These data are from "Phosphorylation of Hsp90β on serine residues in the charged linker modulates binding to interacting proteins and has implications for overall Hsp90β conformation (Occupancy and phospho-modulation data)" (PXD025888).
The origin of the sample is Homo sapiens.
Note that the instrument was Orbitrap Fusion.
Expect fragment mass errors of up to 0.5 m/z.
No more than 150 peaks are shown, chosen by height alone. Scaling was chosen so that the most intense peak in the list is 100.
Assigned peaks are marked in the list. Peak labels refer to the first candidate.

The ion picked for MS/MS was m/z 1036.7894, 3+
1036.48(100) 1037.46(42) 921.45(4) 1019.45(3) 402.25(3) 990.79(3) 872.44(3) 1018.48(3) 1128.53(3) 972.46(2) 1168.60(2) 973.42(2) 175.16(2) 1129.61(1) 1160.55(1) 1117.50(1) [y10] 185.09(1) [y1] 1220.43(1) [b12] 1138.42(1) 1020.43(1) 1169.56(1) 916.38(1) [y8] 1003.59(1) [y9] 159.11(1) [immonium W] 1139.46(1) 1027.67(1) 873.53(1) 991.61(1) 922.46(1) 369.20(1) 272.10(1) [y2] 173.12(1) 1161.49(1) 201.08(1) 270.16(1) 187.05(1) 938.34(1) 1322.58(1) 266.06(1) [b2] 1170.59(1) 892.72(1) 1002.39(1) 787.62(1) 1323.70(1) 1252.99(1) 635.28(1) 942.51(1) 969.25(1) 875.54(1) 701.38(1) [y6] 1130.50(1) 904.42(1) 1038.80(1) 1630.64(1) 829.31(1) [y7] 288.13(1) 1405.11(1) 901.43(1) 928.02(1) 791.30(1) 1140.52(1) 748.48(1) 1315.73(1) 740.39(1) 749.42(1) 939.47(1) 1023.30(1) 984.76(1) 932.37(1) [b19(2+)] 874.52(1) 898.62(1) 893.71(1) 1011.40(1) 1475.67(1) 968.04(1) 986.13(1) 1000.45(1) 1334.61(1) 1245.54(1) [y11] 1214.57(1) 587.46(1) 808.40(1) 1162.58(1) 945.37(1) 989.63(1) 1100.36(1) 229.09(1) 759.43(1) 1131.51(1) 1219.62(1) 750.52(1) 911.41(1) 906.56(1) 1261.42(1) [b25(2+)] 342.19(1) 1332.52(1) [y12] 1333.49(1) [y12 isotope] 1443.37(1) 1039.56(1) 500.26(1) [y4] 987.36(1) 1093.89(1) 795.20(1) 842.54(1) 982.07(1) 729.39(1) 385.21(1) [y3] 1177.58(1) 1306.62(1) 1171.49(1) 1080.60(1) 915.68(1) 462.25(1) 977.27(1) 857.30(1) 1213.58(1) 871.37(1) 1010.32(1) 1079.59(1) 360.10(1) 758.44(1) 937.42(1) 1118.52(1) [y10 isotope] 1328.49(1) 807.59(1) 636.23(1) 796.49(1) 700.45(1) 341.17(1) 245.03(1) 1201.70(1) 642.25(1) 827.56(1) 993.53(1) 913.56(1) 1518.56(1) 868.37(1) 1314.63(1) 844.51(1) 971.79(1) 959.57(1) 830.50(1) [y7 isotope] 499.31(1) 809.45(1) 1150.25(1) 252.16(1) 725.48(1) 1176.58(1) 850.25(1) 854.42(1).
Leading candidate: HQPGQAGGGWDELDSGPSSQNSSQNSDLSR(+10.01)
Posterior probability: 99%
Mods: a heavy SILAC label on R30
Chemical formula: C118[13C]6H188N38[15N]4O52
Calculated monoisotopic mass: 3107.3440 Da
Bonds covered: 14 of 29
Protein match: AP-4 complex accessory subunit Tepsin (TEPSIN, Q96N21)
Observed mass: 3107.346 Da
Stretches of unproven order: H1-Q2, P3-E12, L13-S18